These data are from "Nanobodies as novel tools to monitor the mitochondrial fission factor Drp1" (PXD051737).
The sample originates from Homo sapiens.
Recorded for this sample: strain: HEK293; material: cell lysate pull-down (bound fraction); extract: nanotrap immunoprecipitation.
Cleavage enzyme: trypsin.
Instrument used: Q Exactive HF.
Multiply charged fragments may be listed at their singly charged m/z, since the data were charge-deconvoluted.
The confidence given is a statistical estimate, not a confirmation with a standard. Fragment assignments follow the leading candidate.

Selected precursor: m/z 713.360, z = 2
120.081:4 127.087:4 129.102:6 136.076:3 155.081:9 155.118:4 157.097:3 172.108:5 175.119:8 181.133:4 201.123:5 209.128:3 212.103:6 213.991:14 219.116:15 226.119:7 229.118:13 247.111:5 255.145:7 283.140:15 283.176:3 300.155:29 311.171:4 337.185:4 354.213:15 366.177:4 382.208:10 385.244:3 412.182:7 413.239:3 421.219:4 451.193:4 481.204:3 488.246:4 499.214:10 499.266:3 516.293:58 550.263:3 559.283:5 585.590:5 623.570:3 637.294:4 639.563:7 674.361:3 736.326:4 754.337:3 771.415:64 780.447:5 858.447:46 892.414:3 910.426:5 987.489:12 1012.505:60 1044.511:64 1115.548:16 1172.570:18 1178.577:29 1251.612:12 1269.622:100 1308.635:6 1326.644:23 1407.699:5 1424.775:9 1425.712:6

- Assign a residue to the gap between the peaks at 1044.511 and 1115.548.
  The gap amounts to 71.037; the matching residue is alanine (A) at residue mass 71.037.

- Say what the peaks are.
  {"F immonium": 120.081, "int GP-CO": 127.087, "a2": 129.102, "int GP": 155.081, "b2": 157.097, "y1": 175.119, "int GPG": 212.103, "int PGA": 226.119, "int GPGA": 283.140, "a4": 283.176, "b4": 311.171, "a5": 354.213, "b5": 382.208, "int PGAGE": 412.182, "b6-H2O": 421.219, "int PGAGES": 499.214, "y4-NH3": 499.266, "y4": 516.293, "b7-H2O": 550.263, "b8-H2O": 637.294, "y6": 674.361, "y7": 771.415, "y8": 858.447, "b11-H2O": 892.414, "b11": 910.426, "y9": 987.489, "y10": 1044.511, "y11": 1115.548, "y12": 1172.570, "b14": 1251.612, "y13": 1269.622, "y14-H2O": 1308.635, "y14": 1326.644, "p": 1425.712}

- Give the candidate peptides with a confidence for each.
  VGPGAGESPGTPPFR
Assignment confidence: 0.99

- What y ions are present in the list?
  y1, y4, y6, y7, y8, y9, y10, y11, y12, y13 and y14.

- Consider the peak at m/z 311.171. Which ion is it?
  The m/z 311.171 peak is b4, meaning the first 4 residues (VGPG), charge 1+.

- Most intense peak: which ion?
  The peak at m/z 1269.622 is the ion y13, which here means the last 13 residues (PGAGESPGTPPFR), charge 1+.